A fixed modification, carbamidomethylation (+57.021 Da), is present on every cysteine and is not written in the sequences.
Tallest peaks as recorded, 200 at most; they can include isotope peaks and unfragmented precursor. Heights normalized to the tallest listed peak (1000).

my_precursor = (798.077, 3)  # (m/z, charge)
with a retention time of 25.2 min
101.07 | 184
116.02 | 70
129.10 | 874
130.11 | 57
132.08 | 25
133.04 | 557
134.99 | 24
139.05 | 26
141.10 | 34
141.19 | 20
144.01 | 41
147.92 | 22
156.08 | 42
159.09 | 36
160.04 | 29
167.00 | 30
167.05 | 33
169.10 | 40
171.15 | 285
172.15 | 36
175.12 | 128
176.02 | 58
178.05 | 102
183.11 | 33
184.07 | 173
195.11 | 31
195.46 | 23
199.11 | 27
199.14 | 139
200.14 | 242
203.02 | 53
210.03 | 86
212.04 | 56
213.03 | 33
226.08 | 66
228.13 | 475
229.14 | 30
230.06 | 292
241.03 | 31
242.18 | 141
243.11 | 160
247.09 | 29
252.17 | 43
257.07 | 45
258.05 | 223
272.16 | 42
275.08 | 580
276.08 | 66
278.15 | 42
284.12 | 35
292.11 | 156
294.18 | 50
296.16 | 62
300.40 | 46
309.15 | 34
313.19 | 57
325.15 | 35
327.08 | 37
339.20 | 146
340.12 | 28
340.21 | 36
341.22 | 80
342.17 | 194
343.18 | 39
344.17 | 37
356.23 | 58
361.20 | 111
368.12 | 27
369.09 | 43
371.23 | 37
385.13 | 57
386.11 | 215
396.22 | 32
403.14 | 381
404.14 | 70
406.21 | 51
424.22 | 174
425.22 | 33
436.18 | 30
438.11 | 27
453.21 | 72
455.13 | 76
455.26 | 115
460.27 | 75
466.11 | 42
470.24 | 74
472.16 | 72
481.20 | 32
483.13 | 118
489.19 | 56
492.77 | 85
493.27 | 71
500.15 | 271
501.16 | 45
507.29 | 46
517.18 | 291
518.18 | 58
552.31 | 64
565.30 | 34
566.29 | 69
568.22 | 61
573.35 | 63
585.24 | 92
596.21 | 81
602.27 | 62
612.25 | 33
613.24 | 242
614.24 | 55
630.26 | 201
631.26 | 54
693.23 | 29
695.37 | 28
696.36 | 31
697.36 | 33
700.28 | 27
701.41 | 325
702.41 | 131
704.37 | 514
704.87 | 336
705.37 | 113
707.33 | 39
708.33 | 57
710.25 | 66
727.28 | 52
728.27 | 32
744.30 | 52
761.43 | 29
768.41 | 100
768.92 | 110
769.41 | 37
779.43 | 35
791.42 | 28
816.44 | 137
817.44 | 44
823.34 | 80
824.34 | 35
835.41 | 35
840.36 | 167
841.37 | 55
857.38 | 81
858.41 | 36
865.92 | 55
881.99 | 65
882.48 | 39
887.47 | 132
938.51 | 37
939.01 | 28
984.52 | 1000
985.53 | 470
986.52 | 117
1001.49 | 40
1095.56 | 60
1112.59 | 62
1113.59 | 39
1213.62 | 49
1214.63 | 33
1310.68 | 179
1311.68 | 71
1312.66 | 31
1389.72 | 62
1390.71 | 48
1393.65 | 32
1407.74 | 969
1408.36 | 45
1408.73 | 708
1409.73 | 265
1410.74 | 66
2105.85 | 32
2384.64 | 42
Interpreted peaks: 101.07 -> imm Q, 133.04 -> a1, 141.10 -> int PA-CO, 159.09 -> imm W, 169.10 -> int PA, 175.12 -> y1, 195.11 -> int PP, 199.11 -> int PT, 200.14 -> int NI-CO, 228.13 -> int NI, 229.14 -> int NI 13C, 242.18 -> int LK, 243.11 -> int NQ, 247.09 -> a2, 257.07 -> b2-H2O, 258.05 -> b2-NH3, 275.08 -> b2, 276.08 -> b2 13C, 284.12 -> int PAD, 296.16 -> int PPT, 341.22 -> int INL, 342.17 -> int NIN, 344.17 -> y2-NH3, 361.20 -> y2, 385.13 -> b3-H2O, 386.11 -> b3-NH3, 403.14 -> b3, 404.14 -> b3 13C, 424.22 -> int PPTQ, 425.22 -> int PPTQ 13C, 455.26 -> int NINL, 460.27 -> y3, 470.24 -> int NQNI, 489.19 -> a4, 492.77 -> y8++, 493.27 -> y8++ 13C, 500.15 -> b4-NH3, 501.16 -> b4-NH3 13C, 517.18 -> b4, 518.18 -> b4 13C, 573.35 -> y4, 602.27 -> a5, 612.25 -> b5-H2O, 613.24 -> b5-NH3, 614.24 -> b5-NH3 13C, 630.26 -> b5, 695.37 -> y12-H2O++, 701.41 -> y5, 702.41 -> y5 13C, 704.37 -> y12++, 704.87 -> y12++ 13C, 705.37 -> y12++ 13C2, 727.28 -> b6-NH3, 744.30 -> b6, 768.41 -> y13++, 768.92 -> y13++ 13C, 816.44 -> y6, 817.44 -> y6 13C, 840.36 -> b7-NH3, 857.38 -> b7, 881.99 -> y15++, 887.47 -> y7, 938.51 -> y16++, 939.01 -> y16++ 13C, 984.52 -> y8, 985.53 -> y8 13C, 1095.56 -> y9-NH3, 1112.59 -> y9, 1113.59 -> y9 13C, 1213.62 -> y10, 1310.68 -> y11, 1311.68 -> y11 13C, 1389.72 -> y12-H2O, 1407.74 -> y12, 1408.73 -> y12 13C, 1409.73 -> y12 13C2, 1410.74 -> y12 13C3
Leading candidate: CNQNINLKPPTQPADQLVWR
Probability: 0.99
Modifications: only the fixed ones; Protein: 85/88 kDa calcium-independent phospholipase A2 (Pla2g6, P97819); Residues: 614-633; Species: Mus musculus; Measured neutral mass: 2391.209 Da

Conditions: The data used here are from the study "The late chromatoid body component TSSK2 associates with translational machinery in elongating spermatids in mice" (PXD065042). Sample source (organism): Mus musculus. Recorded for this sample: strain: C57BL/6; material: testis lysate; treatment: anti-TSSK2 immunoprecipitation; extract: co-immunoprecipitation on Protein G beads. Enzymatic digestion was performed using trypsin. MS2 spectra: HCD, acquired on Q Exactive HF.